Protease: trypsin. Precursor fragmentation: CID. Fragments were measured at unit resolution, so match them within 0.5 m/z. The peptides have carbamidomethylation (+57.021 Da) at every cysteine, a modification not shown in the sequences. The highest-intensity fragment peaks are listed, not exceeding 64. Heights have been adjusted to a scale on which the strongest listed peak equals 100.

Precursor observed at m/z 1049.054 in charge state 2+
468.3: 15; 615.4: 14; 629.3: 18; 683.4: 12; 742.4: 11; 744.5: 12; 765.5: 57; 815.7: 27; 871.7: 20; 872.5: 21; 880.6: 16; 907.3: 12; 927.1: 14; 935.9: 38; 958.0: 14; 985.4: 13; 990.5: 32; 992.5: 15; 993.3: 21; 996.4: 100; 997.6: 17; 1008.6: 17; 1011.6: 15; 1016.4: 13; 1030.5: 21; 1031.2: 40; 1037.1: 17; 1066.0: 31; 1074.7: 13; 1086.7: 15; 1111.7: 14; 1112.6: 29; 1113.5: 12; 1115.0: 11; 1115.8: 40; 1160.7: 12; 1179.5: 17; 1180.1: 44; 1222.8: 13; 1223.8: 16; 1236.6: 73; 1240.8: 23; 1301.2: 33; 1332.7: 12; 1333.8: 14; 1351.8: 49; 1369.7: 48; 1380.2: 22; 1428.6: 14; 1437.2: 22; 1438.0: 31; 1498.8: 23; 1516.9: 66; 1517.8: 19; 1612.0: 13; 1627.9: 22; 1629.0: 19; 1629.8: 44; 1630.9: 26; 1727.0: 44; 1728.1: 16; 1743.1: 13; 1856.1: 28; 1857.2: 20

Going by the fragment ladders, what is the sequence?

The precursor sits at m/z 1049.054 with charge 2+, so the neutral mass is 2096.093 Da.

y-ion series, C-terminus onward, starting at 19.018 (water plus a proton):
y? 765.5: +746.5 = residues left unassigned
y? 880.6: +115.1 = D
y? 1011.6: +131.0 = M
y? 1112.6: +101.0 = T
y? 1240.8: +128.2 = K/Q
y? 1369.7: +128.9 = E
y? 1516.9: +147.2 = F
y? 1629.8: +112.9 = L/I
y? 1743.1: +113.3 = L/I
Beyond the last y ion, up to the whole peptide (MH+): 354.0 = residues left unassigned

b-ion ladder, read starting at the N-terminus, from a single proton (1.007):
b? 468.3: +467.3 = residues left unassigned
b? 1086.7: +618.4 = residues left unassigned
b? 1332.7: +246.0 = a gap consistent with D + M, or F + V, or M(+15.99) + V
b? 1498.8: +166.1 = residues left unassigned
b? 1627.9: +129.1 = E
b? 1727.0: +99.1 = V
b? 1856.1: +129.1 = E
Taking water and the last b ion from MH+ leaves 223.0 = residues left unassigned

What the steps support is [354.0 Da]LLFE(K/Q)TMD[166.1 Da]EVE[223.0 Da]; they leave the rest open. Any L could be I.

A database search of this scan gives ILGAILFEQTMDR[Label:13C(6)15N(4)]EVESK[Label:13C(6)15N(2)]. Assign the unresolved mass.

Gap 354.0 -> ILGA (354.227)
Gap 166.1 -> R[Label:13C(6)15N(4)] (166.109)
Gap 223.0 -> SK[Label:13C(6)15N(2)] (223.141)
The peptide's calculated mass is 2096.094 Da.

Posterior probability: 0.99
Fragment ions: b5 = 468.3; y6 = 765.5; y13^2 = 815.7; y7 = 880.6; y16-H2O^2 = 927.1; y16^2 = 935.9; y17^2 = 992.5; y8 = 1011.6; b10 = 1086.7; y9 = 1112.6; y9 13C = 1113.5; y10 = 1240.8; b12 = 1332.7; y11 = 1369.7; b13 = 1498.8; y12 = 1516.9; y12 13C = 1517.8; b14 = 1627.9; b14 13C = 1629.0; y13 = 1629.8; y13 13C = 1630.9; b15 = 1727.0; b15 13C = 1728.1; y14 = 1743.1; b16 = 1856.1; b16 13C = 1857.2